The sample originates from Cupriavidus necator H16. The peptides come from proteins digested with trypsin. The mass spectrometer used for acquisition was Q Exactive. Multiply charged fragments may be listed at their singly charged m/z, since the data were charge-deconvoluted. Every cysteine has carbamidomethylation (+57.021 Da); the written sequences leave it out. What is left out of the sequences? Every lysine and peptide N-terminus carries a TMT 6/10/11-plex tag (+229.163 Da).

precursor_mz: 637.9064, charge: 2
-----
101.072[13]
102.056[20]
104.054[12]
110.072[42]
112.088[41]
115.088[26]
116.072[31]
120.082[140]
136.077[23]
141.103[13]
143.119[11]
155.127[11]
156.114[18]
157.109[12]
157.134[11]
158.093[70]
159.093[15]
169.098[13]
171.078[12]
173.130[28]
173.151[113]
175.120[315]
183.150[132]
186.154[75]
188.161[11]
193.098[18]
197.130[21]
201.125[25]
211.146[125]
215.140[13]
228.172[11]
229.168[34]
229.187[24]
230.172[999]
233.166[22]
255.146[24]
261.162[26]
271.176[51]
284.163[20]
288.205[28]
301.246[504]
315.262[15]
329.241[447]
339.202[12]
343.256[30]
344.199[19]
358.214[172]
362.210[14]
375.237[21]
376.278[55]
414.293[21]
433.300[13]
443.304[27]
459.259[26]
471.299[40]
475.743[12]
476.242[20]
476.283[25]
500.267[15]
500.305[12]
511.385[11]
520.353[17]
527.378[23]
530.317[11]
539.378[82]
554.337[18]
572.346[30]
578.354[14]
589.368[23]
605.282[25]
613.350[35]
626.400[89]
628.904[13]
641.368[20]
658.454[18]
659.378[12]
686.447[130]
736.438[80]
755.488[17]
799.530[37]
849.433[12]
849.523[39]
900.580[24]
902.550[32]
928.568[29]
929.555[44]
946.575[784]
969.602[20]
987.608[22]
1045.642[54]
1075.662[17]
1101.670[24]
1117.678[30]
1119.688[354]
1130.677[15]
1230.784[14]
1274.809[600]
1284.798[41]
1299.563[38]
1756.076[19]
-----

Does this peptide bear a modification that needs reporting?
No, nothing to report.

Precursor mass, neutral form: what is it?
1273.798 Da, found by subtracting 1.00728 from the m/z and multiplying the difference by 2.

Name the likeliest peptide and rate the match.
  VPIFITSLR	99%

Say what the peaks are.
* 112.088 = imm R-NH3
* 120.082 = imm F
* 157.109 = y(1)-H2O
* 158.093 = y(1)-NH3
* 173.130 = int SL-CO
* 175.120 = y(1)
* 183.150 = int PI-CO
* 197.130 = int IT-H2O
* 201.125 = int SL
* 211.146 = int PI
* 215.140 = int IT
* 230.172 = whole tag
* 233.166 = int IF-CO
* 261.162 = int IF
* 271.176 = y(2)-NH3
* 288.205 = y(2)
* 301.246 = a(1)
* 329.241 = b(1)
* 344.199 = int FIT-H2O
* 358.214 = y(3)-NH3
* 362.210 = int FIT
* 375.237 = y(3)
* 459.259 = y(4)-NH3
* 471.299 = int PIFI
* 476.283 = y(4)
* 511.385 = a(3)
* 539.378 = b(3)
* 572.346 = y(5)-NH3
* 589.368 = y(5)
* 628.904 = precursor-H2O^2
* 658.454 = a(4)
* 659.378 = int PIFITS
* 686.447 = b(4)
* 736.438 = y(6)
* 799.530 = b(5)
* 849.523 = y(7)
* 900.580 = b(6)
* 928.568 = y(8)-H2O
* 929.555 = y(8)-NH3
* 946.575 = y(8)
* 969.602 = b(7)-H2O
* 987.608 = b(7)
* 1274.809 = precursor

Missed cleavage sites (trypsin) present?
None.

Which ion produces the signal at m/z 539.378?
Ion: b(3). m/z: 539.378. Corresponds to the first 3 residues (VPI), charge 1+.